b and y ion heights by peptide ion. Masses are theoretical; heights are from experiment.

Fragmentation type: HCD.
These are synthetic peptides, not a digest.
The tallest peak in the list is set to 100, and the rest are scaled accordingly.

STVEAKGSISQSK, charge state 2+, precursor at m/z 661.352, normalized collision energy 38
147.113 22 y1+
189.087 49 b2+
234.145 51 y2+
288.155 13 b3+
362.203 12 y3+
417.198 22 b4+
417.738 7 y8++
449.235 48 y4+
453.256 11 y9++
488.235 8 b5+
517.777 9 y10++
562.320 12 y5+
567.312 15 y11++
616.330 2 b6+
617.836 6 y12++
649.352 15 y6+
673.352 9 b7+
706.373 100 y7+
760.384 9 b8+
834.468 51 y8+
873.468 4 b9+
905.505 51 y9+
960.500 1 b10+
1034.548 36 y10+
1088.558 1 b11+
1133.616 11 y11+

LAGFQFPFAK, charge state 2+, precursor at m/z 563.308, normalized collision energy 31
147.113 9 y1+
185.128 38 b2+
218.150 9 y2+
242.150 19 b3+
365.218 5 y3+
369.203 2 y6++
389.218 2 b4+
442.737 4 y7++
462.271 63 y4+
506.766 2 y9++
609.340 37 y5+
737.398 25 y6+
884.466 13 y7+
941.488 100 y8+
1012.525 41 y9+

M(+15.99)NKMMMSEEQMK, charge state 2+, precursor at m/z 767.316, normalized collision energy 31
147.113 29 y1+
262.086 33 b2+
278.153 32 y2+
390.181 13 b3+
406.212 16 y3+
521.221 28 b4+
535.254 13 y4+
636.776 27 y10++
652.262 12 b5+
664.297 17 y5+
751.329 47 y6+
783.302 8 b6+
882.370 55 y7+
999.377 9 b8+
1013.410 100 y8+
1128.419 9 b9+
1144.451 95 y9+
1256.478 9 b10+
1272.546 18 y10+
1386.588 7 y11+
1387.518 8 b11+

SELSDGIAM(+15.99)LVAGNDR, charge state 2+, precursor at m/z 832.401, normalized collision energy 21
175.119 4 y1+
217.082 18 b2+
290.146 9 y2+
330.166 14 b3+
404.189 6 y3+
417.198 11 b4+
461.210 58 y4+
532.247 100 y5+
589.246 11 b6+
624.306 3 y12++
631.316 27 y6+
667.822 23 y13++
702.330 37 b7+
724.364 35 y14++
744.400 22 y7+
773.368 15 b8+
891.435 30 y8+
920.403 12 b9+
962.472 94 y9+
1033.487 17 b10+
1075.556 10 y10+
1132.555 64 b11+
1132.578 64 y11+
1203.593 22 b12+
1247.605 15 y12+
1260.614 3 b13+
1334.637 14 y13+
1374.657 3 b14+

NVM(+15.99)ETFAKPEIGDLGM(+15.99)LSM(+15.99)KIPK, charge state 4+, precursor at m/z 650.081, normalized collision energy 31
147.113 22 y1+
214.119 32 b2+
244.166 100 y2+
357.250 8 y3+
361.154 13 b3+
490.197 5 b4+
518.780 8 y9++
554.293 16 y15+++
575.322 19 y10++
632.380 6 y5+
661.346 11 y12++
669.693 9 y18+++
703.376 22 y19+++
717.888 9 y13++
719.412 20 y6+
746.390 25 y20+++
795.402 52 y21+++
830.936 41 y15++
930.502 9 y17++
1036.553 7 y9+
1054.560 9 y19++

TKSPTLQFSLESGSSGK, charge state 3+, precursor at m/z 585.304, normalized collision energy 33
147.113 23 y1+
204.134 14 y2+
230.150 30 b2+
291.166 23 y3+
314.687 3 b6++
317.182 7 b3+
378.198 16 y4+
378.716 9 b7++
435.220 38 y5+
452.250 2 b8++
515.282 20 b5+
522.252 98 y6+
628.366 24 b6+
651.294 100 y7+
756.425 30 b7+
764.378 54 y8+
851.411 85 y9+
903.493 7 b8+
990.525 9 b9+
998.479 53 y10+
1126.537 6 y11+

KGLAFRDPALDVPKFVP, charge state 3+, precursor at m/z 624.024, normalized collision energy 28
116.071 100 y1+
215.139 28 y2+
394.724 29 b7++
443.251 4 b8++
478.769 9 b9++
535.311 16 b10++
541.816 5 y10++
587.355 9 y5+
592.825 64 b11++
642.359 98 b12++
690.885 17 b13++
750.914 3 y13++
754.933 64 b14++
786.433 6 y14++
828.467 49 b15++
871.485 12 y16++
878.001 86 b16++
1069.615 3 b10+
1184.642 13 b11+
1283.711 25 b12+